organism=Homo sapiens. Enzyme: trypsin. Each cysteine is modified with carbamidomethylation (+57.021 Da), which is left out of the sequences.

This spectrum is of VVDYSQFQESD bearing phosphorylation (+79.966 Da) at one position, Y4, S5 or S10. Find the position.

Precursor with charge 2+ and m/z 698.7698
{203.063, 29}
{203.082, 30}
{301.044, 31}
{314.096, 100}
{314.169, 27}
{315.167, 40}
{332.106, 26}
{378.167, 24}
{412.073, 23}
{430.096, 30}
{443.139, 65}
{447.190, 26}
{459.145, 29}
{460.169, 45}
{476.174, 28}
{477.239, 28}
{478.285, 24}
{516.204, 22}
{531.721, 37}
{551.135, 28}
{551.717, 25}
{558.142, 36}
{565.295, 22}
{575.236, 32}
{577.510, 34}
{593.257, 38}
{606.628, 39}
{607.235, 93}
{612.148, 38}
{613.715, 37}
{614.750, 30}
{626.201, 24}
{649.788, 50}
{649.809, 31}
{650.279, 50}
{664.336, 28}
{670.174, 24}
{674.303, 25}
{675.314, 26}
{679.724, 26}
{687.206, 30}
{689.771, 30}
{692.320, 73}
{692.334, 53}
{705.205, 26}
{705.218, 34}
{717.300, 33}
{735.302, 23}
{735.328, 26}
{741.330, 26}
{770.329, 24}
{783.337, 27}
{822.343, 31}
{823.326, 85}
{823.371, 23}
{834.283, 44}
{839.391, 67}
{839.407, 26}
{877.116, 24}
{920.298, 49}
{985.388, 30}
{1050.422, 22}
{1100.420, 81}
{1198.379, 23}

S10 fits y4 at 558.142, b6 at 692.320 and b7 at 839.391; the alternative, S5, fails to. b6 at 692.320, b7 at 839.391 and y7 at 920.298: consistent with S10, not with Y4. The site is S10, and the peptide is written VVDYSQFQES[Phospho]D.

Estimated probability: 0.99
Peaks accounted for: y2-H3PO4 = 203.06, y2 = 301.04, b3 = 314.17, y3-H3PO4 = 332.11, y3-H2O = 412.07, y4-H3PO4 = 460.17, b4 = 477.24, y4 = 558.14, y5-H3PO4 = 607.24, precursor-H3PO4^2 = 649.79, b6-H2O = 674.30, y5-H2O = 687.21, precursor-H2O^2 = 689.77, b6 = 692.32, y5 = 705.22, y6-H3PO4 = 735.30, b7 = 839.39, y7 = 920.30, y8-H3PO4 = 985.39, y9-H3PO4 = 1100.42, y9 = 1198.38